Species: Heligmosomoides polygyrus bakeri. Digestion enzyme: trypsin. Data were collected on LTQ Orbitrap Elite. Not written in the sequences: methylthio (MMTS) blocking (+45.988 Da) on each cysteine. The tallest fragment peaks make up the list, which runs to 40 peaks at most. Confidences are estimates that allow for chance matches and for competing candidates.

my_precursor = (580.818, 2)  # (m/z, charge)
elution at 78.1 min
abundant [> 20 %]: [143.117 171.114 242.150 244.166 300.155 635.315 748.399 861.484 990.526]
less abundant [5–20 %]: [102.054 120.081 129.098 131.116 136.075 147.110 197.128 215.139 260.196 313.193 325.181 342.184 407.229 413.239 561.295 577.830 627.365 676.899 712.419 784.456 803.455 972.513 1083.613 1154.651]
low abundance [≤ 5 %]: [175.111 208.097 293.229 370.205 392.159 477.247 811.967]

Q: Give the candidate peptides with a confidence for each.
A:
1. GIEIINNYPK: confident, 99%

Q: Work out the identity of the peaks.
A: [(102.054, "immonium E"), (136.075, "immonium Y"), (143.117, "a2"), (147.110, "y1"), (171.114, "b2"), (244.166, "y2"), (300.155, "b3"), (392.159, "internal-NNY"), (407.229, "y3"), (413.239, "b4"), (635.315, "y5"), (748.399, "y6"), (861.484, "y7"), (972.513, "y8-H2O"), (990.526, "y8")]

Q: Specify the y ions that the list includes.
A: y1, y2, y3, y5, y6, y7 and y8.